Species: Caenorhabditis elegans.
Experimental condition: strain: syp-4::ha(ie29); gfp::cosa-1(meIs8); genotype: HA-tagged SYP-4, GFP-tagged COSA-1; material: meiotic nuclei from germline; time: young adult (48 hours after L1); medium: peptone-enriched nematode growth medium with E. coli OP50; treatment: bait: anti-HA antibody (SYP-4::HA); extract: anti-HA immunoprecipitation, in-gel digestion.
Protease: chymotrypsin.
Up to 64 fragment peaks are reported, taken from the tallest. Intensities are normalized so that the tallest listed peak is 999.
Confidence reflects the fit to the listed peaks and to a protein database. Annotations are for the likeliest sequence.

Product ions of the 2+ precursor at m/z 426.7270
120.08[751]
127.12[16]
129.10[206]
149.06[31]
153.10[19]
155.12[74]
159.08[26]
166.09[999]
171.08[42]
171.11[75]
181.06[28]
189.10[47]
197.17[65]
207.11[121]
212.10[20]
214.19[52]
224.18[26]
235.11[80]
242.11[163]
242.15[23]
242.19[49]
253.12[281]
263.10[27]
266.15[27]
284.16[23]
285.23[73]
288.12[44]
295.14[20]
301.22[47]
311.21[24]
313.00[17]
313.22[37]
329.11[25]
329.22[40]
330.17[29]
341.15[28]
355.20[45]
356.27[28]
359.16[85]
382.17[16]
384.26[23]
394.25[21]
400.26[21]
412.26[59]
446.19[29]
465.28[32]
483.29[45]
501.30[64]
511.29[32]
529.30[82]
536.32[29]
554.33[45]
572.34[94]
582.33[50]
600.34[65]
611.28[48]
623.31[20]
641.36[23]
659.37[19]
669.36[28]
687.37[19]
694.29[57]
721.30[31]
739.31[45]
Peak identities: {"166.09": "y1 +F", "253.12": "y2 +S", "171.11": "b2 +LG", "242.15": "b3 +A", "600.34": "b7", "687.37": "b8 +S", "235.11": "y2-H2O", "153.10": "b2-H2O", "582.33": "b7-H2O", "669.36": "b8-H2O", "572.34": "a7", "659.37": "a8", "159.08": "int AS", "120.08": "immonium F"}
Ranked matches: {"LGASLGTSF": "40%", "ASAVISASF": "15%"}